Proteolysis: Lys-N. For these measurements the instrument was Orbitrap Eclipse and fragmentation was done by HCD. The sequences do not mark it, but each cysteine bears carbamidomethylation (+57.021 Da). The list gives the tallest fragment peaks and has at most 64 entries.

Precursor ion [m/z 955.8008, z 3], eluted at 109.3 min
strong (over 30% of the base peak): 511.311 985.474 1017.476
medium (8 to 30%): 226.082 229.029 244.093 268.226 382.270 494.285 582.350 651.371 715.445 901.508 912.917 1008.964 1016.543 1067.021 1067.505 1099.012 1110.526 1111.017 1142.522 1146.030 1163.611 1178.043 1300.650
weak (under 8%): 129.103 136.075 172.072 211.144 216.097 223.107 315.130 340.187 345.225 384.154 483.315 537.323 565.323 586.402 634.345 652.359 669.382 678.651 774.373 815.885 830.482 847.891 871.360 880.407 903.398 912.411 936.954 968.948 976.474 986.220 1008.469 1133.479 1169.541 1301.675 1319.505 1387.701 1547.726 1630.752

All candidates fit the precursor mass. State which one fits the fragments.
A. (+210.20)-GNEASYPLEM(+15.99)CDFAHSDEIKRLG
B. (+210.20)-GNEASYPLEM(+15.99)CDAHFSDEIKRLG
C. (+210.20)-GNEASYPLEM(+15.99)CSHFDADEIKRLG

(+210.20)-GNEASYPLEM(+15.99)CSHFDADEIKRLG, candidate C. b and y ions matched to peaks: 19 for A, 19 for B and 23 for C.

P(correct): 0.85
Ion assignments: 345.225 -> y3, 586.402 -> y5, 715.445 -> y6, 830.482 -> y7, 901.508 -> y8, 1016.543 -> y9, 1163.611 -> y10, 1300.650 -> y11, 1387.701 -> y12, 1547.726 -> y13, 774.373 -> y13^2, 847.891 -> y14^2, 912.411 -> y15^2, 968.948 -> y16^2, 1017.476 -> y17^2, 1099.012 -> y18^2, 1142.522 -> y19^2, 1178.043 -> y20^2, 268.226 -> b1, 382.270 -> b2, 511.311 -> b3, 582.350 -> b4, 669.382 -> b5, 815.885 -> y14-CH4SO^2, 880.407 -> y15-CH4SO^2, 903.398 -> y15-H2O^2, 936.954 -> y16-CH4SO^2, 985.474 -> y17-CH4SO^2, 1008.469 -> y17-H2O^2, 1008.964 -> y17-NH3^2, 1110.526 -> y19-CH4SO^2, 1169.541 -> y20-NH3^2, 494.285 -> b3-NH3, 565.323 -> b4-NH3, 651.371 -> b5-H2O, 652.359 -> b5-NH3, 483.315 -> a3, 211.144 -> PL internal, 216.097 -> NE-CO internal, 226.082 -> NE-H2O internal, 244.093 -> NE internal, 315.130 -> NEA internal, 340.187 -> PLE internal, 136.075 -> immonium Y, 912.917 -> y15^2 isotope